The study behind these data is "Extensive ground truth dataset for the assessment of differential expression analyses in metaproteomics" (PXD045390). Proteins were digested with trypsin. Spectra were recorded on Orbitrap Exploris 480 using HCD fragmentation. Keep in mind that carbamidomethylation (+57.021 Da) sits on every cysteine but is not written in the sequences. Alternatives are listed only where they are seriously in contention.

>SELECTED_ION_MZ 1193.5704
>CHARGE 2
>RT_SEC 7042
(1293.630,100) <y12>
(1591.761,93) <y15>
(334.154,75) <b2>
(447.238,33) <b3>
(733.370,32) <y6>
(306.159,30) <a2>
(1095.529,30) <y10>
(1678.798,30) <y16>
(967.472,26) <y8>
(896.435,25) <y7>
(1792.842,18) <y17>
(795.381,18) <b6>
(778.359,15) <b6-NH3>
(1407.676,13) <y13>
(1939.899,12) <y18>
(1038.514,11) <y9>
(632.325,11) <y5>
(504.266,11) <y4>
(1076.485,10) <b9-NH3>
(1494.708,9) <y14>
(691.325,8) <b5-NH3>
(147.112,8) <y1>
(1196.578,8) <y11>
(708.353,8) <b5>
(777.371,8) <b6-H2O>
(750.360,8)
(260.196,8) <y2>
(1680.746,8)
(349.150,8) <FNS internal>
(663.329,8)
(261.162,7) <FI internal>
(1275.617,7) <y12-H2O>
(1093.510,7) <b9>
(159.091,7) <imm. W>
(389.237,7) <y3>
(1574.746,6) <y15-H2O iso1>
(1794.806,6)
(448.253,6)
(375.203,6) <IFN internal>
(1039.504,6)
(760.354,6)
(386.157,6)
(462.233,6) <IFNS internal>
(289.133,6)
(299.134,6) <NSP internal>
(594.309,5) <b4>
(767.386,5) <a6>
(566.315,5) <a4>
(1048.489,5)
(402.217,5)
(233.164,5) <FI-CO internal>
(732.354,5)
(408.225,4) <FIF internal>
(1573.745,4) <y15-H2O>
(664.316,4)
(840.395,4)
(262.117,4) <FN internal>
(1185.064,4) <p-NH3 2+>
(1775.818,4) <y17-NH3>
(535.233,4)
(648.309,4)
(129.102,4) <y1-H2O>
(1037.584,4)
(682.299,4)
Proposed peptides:
1. WFIFNSPSNPTGAAYTQDELK 99%
Theoretical neutral mass: 2385.1277 Da | Mass error: -0.6 ppm | Share of listed intensity explained: 89% | Cleavages seen: 19 of 20 | Neutral mass: 2385.126 Da | Order not shown by the fragments: W1-F2